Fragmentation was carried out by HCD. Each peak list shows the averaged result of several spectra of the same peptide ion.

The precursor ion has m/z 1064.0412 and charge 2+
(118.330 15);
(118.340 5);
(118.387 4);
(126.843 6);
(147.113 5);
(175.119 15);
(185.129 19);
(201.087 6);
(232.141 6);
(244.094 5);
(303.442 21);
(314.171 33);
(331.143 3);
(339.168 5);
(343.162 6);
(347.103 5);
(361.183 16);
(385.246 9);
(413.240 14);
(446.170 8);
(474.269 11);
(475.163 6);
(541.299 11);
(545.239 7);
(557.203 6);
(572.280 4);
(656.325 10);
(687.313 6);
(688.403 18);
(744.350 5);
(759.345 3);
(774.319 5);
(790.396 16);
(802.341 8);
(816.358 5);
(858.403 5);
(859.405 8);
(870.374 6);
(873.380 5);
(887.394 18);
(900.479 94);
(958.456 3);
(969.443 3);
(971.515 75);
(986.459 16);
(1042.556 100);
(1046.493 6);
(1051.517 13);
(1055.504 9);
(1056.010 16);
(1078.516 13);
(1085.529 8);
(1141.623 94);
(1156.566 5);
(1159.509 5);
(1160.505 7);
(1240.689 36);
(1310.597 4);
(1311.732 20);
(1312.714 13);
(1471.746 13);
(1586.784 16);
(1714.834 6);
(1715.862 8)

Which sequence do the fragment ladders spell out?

The uncharged mass of the precursor at m/z 1064.0412 (2+) is 2126.068 Da.

Start at 19.018 (water plus a proton) and follow the y series from the C-terminus:
y1 175.119: +156.101 = R
y ion 361.183: +186.064 = a gap, perhaps W, or A + D, or E + G
y ion 474.269: +113.086 = L/I
y ion 688.403: +214.134 = a gap, perhaps L/I + T
y ion 900.479: +212.076 = a gap, perhaps D + P
y ion 971.515: +71.036 = A
y ion 1042.556: +71.041 = A
y ion 1141.623: +99.067 = V
y ion 1240.689: +99.066 = V
y ion 1311.732: +71.043 = A
y ion 1471.746: +160.014 = a gap, perhaps C + G
y ion 1586.784: +115.038 = D
y ion 1714.834: +128.050 = Q
Difference between MH+ and the last y ion: 412.24 = residues not identified by this step

Beginning at a proton (1.007), read the b ions from the N-terminus:
b2 185.129: +184.122 = a gap, perhaps A + L/I
b3 314.171: +129.042 = E
b4 413.240: +99.069 = V
b5 541.299: +128.059 = Q
b6 656.325: +115.026 = D
b ion 816.358: +160.033 = a gap, perhaps C + G
b ion 887.394: +71.036 = A
b ion 986.459: +99.065 = V
b ion 1085.529: +99.070 = V
b ion 1156.566: +71.037 = A

These singly charged ions give only part of the sequence: {184.122}EVQD{160.033}AVVAA{212.076}{214.134}L{186.064}R. I and L are not distinguished.

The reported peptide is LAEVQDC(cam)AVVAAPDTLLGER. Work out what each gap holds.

LA accounts for the 184.122 gap (calc. 184.121).
C(cam) accounts for the 160.033 gap (calc. 160.031).
PD accounts for the 212.076 gap (calc. 212.080).
TL accounts for the 214.134 gap (calc. 214.132).
GE accounts for the 186.064 gap (calc. 186.064).
Total: 2126.068 Da calculated, 2126.068 Da from the precursor.

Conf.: 0.99
Labelled peaks:
m/z 175.119: y1
m/z 361.183: y3
m/z 474.269: y4
m/z 688.403: y6
m/z 900.479: y8
m/z 971.515: y9
m/z 1042.556: y10
m/z 1141.623: y11
m/z 1240.689: y12
m/z 1311.732: y13
m/z 1471.746: y14
m/z 1586.784: y15
m/z 1714.834: y16
m/z 185.129: b2
m/z 314.171: b3
m/z 413.240: b4
m/z 541.299: b5
m/z 656.325: b6
m/z 816.358: b7
m/z 887.394: b8
m/z 986.459: b9
m/z 1085.529: b10
m/z 1156.566: b11
m/z 870.374: b8-NH3
m/z 969.443: b9-NH3
m/z 385.246: a4
m/z 859.405: a8
m/z 958.456: a9
m/z 201.087: int(AE)
m/z 244.094: int(QD)
m/z 331.143: int(C(cam)AV)
m/z 343.162: int(VQD)
m/z 347.103: int(DC(cam)A)
m/z 446.170: int(DC(cam)AV)
m/z 475.163: int(QDC(cam)A)
m/z 1715.862: y16 isotope